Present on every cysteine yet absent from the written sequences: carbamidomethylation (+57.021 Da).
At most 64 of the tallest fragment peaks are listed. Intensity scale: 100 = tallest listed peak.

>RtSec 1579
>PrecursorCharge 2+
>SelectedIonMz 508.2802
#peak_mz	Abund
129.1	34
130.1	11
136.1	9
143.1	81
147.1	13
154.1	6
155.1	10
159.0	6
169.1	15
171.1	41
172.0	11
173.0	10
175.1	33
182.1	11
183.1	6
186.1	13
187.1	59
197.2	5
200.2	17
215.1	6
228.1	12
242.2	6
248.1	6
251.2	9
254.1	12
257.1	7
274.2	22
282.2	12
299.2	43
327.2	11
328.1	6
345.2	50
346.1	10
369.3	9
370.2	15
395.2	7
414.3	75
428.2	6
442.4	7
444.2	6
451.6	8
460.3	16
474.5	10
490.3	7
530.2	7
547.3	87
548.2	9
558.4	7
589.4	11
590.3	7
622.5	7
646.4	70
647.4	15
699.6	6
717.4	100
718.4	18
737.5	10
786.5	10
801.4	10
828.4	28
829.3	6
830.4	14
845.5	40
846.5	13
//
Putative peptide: AVQAVSDAVR - confident
Mass error: +0.0 ppm; Share of listed intensity explained: 59%; Bonds covered: 8 of 9; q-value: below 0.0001; Source protein: Chaperone protein ClpB (clpB, I7G296); Species: Mycolicibacterium smegmatis; Measured neutral mass: 1014.546 Da; Residues whose order the peaks leave open: A1-V2
Fragment matches: {"175.1": "y1", "274.2": "y2", "345.2": "y3", "460.3": "y4", "547.3": "y5", "646.4": "y6", "717.4": "y7", "845.5": "y8", "171.1": "b2", "299.2": "b3", "370.2": "b4", "257.1": "y2-17", "327.2": "y3-18", "530.2": "y5-17", "828.4": "y8-17", "154.1": "b2-17", "282.2": "b3-17", "143.1": "a2", "548.2": "y5 13C", "647.4": "y6 13C", "718.4": "y7 13C", "829.3": "y8-17 13C", "846.5": "y8 13C"}

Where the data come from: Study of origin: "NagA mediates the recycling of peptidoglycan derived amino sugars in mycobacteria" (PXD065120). Sample species: Mycolicibacterium smegmatis. Recorded for this sample: material: whole cells; medium: Middlebrook 7H9; time: mid-exponential phase (OD600 0.8); genotype: nagA deletion mutant. Protein digestion was performed with trypsin. MS/MS acquired on Orbitrap Fusion. Expect fragment mass errors of up to 0.5 m/z.